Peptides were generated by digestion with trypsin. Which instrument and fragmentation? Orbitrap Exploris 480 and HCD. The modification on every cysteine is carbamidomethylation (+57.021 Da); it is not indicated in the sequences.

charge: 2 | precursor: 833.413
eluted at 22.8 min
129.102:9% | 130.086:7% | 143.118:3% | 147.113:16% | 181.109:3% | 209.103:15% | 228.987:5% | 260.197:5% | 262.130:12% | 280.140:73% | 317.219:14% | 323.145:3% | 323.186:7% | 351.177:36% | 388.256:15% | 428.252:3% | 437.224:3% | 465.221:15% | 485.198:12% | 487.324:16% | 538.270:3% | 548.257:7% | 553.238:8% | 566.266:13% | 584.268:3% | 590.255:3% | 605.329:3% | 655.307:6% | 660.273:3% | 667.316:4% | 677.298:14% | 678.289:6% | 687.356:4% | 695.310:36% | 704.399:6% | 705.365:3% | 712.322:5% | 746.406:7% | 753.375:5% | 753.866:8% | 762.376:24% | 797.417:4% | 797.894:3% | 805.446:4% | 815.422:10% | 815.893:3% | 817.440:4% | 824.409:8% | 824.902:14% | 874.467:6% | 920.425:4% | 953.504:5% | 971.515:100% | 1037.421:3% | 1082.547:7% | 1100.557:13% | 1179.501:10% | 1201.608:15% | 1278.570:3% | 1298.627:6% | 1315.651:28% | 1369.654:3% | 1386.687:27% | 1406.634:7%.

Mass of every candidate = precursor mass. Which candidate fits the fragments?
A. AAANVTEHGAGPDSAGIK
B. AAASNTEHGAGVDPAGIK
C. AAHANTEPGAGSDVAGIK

C (AAHANTEPGAGSDVAGIK). Matches among the b and y ions: 10 for A, 8 for B and 25 for C.

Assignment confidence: 99%
Assignments:
971.52 y11
280.14 b3
695.31 b7
351.18 b4
1315.65 y14
1386.69 y15
762.38 y16²⁺
487.32 y5
147.11 y1
209.10 AH internal
465.22 b5
388.26 y4
1201.61 y13
677.30 b7-H2O
824.90 precursor-NH3²⁺
317.22 y3
1100.56 y12
566.27 b6
485.20 PGAGSD internal
262.13 b3-H2O
1179.50 b13
129.10 y1-H2O
824.41 precursor-H2O²⁺
753.87 y16-NH3²⁺
548.26 b6-H2O
130.09 y1-NH3
746.41 y8
1406.63 b16
1082.55 y12-H2O
678.29 b7-NH3
1298.63 y14-NH3
874.47 y10
753.38 y16-H2O²⁺
953.50 y11-H2O
260.20 y2
920.43 b10
817.44 y9
667.32 a7
323.15 HAN internal
437.22 a5
181.11 AH-CO internal
1278.57 b14
538.27 a6
590.26 b13²⁺
1369.65 y15-NH3
797.89 y17²⁺